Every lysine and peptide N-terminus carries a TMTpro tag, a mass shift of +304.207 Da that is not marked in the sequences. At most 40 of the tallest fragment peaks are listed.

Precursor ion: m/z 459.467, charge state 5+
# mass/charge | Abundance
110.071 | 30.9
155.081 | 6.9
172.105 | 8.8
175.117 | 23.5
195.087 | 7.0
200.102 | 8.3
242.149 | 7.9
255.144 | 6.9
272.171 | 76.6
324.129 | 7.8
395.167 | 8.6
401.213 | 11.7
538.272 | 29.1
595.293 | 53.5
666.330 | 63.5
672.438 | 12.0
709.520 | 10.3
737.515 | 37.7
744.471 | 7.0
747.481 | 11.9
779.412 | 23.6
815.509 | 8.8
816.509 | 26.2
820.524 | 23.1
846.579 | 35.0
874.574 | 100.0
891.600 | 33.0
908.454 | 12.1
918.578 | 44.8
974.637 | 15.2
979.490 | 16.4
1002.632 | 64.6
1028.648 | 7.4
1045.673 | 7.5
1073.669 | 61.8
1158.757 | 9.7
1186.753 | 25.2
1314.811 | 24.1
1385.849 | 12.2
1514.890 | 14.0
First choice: KHQALQAEIAGHEPR, probability 99%
Modified residues: only the fixed ones; Formula: C88[13C]14H167N27[15N]4O28; Share of listed intensity explained: 81%; Bonds covered: 14 of 14; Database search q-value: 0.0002; Precursor neutral mass: 2292.299 Da
Ions assigned: 175.12 = y(1) +R; 272.17 = y(2) +P; 401.21 = y(3) +E; 538.27 = y(4) +H; 595.29 = y(5) +G; 666.33 = y(6) +A; 779.41 = y(7) +I; 908.45 = y(8) +E; 979.49 = y(9) +A; 737.52 = b(1) +K; 874.57 = b(2) +H; 1002.63 = b(3) +Q; 1073.67 = b(4) +A; 1186.75 = b(5) +L; 1314.81 = b(6) +Q; 1385.85 = b(7) +A; 1514.89 = b(8) +E; 255.14 = y(2)-NH3; 709.52 = a(1); 846.58 = a(2); 974.64 = a(3); 1045.67 = a(4); 1158.76 = a(5); 195.09 = int. GH; 200.10 = int. QA; 242.15 = int. LQ; 324.13 = int. GHE; 395.17 = int. AGHE; 110.07 = immonium H

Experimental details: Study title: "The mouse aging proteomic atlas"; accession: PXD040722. The sample originates from Mus musculus. Sample details: strain: C57BL/6J; genotype: wild type; mixed in run: ages 6, 15, 24 and 30 months. Digestion: trypsin. Spectrometer: Orbitrap Fusion Lumos.